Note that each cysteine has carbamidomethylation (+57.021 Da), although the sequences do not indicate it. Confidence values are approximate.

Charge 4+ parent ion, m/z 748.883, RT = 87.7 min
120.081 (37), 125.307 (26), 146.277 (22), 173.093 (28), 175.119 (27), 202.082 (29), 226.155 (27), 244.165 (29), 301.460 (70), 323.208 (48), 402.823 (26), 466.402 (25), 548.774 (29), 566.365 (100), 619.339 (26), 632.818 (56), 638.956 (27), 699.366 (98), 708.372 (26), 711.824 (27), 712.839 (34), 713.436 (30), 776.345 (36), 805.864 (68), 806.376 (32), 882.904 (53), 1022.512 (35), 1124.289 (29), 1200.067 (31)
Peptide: RVGRPCPICPACEGPGPSAFIFPPKPK
Conf.: highly likely, 90%
Chemical formula: C134H210N38O34S3; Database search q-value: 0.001
Explained peaks: y2 +PK = 244.165; y5 +PPK = 566.365; y6 +F = 713.436; b9++ = 548.774; b11++ +PA = 632.818; b12++ +C = 712.839; b14++ +EG = 805.864; b16++ +PG = 882.904; y2-H2O = 226.155; b6-H2O = 708.372; int PPK = 323.208; imm. F = 120.081

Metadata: Sample origin: Sus scrofa domesticus. Digestion enzyme: trypsin. Spectra from Q Exactive HF, fragmentation method HCD.